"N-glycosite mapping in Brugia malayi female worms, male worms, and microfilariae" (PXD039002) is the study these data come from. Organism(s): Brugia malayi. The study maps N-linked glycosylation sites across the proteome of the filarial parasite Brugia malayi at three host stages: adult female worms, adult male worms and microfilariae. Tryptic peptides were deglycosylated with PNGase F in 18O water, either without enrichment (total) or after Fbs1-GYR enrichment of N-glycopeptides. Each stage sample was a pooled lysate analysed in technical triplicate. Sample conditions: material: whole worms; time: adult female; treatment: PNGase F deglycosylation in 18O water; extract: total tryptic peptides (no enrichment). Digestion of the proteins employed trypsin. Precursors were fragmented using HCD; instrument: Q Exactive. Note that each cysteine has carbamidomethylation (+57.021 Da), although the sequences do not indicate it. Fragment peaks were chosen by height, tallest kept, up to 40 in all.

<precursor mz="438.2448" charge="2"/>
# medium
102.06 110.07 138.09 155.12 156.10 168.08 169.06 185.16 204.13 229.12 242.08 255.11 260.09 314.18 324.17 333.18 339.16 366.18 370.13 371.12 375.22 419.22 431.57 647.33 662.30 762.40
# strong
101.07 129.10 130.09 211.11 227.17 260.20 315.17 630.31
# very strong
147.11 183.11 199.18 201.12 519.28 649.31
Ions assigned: immonium Q = 101.07 | immonium E = 102.06 | y_1-H2O = 129.10 | y_1-NH3 = 130.09 | y_1 = 147.11 | a_2 = 199.18 | y_2 = 204.13 | b_2 = 227.17 | y_3-H2O = 314.18 | y_3-NH3 = 315.17 | y_4 = 419.22 | y_6 = 649.31 | y_7 = 762.40
Possible sequences: {"LIETSQGK": "99%"}
Molecular formula: C37H66N10O14 | Precursor error: -1.1 ppm | Species: Brugia malayi | Measured neutral mass: 874.475 Da | Stretches of unproven order: E3-T4, S5-Q6